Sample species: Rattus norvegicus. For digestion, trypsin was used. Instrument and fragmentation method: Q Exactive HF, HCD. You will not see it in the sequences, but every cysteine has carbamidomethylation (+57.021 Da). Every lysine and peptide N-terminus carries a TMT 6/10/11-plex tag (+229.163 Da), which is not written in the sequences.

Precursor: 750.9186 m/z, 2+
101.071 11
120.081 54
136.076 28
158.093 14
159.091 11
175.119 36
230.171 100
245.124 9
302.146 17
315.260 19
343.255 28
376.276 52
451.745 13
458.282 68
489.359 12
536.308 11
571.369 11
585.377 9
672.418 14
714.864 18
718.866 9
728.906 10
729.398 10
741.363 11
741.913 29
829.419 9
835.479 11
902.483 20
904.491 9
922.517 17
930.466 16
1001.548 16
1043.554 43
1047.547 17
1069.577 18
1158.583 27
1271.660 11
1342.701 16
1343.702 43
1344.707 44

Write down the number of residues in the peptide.
The peptide has 11 residues.

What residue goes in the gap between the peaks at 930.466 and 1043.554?
They sit 113.088 apart, and that matches leucine or isoleucine (L/I) (residue mass 113.084).

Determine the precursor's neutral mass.
1499.823 Da, where the mass equals 2 times (m/z − 1.00728).

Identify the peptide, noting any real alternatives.
1. LDLTYSFLGSR	high, 99%

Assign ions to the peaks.
immonium F at 120.081, immonium Y at 136.076, y1-NH3 at 158.093, y1 at 175.119, tag ion at 230.171, y2-NH3 at 245.124, y3-NH3 at 302.146, a1 at 315.260, b1 at 343.255, b2 at 458.282, b3 at 571.369, b4 at 672.418, p-H2O++ at 741.913, y7 at 829.419, b5 at 835.479, b6-H2O at 904.491, b6 at 922.517, y8 at 930.466, y9 at 1043.554, b7 at 1069.577, y10 at 1158.583

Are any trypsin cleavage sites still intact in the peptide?
The peptide contains none.

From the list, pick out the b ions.
b1, b2, b3, b4, b5, b6 and b7.

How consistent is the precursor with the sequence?
By calculation the m/z is 750.9166, which means an error of +2.6 ppm.

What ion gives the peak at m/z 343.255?
Assignment for m/z 343.255: b1, i.e. the first residue (L), charge 1+.